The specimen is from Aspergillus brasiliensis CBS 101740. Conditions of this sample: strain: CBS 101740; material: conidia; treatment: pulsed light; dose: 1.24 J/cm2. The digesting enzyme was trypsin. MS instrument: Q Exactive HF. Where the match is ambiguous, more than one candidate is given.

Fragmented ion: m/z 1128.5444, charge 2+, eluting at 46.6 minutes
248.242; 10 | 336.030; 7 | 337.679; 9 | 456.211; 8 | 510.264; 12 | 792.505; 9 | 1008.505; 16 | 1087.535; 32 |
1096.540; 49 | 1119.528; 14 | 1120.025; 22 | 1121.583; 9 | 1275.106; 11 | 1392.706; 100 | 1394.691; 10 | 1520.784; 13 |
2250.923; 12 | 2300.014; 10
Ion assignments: 510.264 = y_4; 1008.505 = y_9; 1121.583 = y_10 +I; 1392.706 = y_13 +PSS; 1520.784 = y_14 +K; 456.211 = b_5-H2O; 1096.540 = prec-CH4SO++; 1119.528 = prec-H2O++; 1120.025 = prec-NH3++
Proposed sequence: EIGSSM[Oxidation]DKPSSINEAAITSFR
Probability: 90%
Alternative assignments: none found
Mods: oxidation on M6 | Monoisotopic mass: 2255.0740 Da | Mass error: +0.1 ppm | Explained intensity: 69% | Bond coverage: 5 of 20 | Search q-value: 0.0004 | Precursor neutral mass: 2255.074 Da | Residues whose order the peaks leave open: E1-D7, P9-S11, N13-I17, T18-R21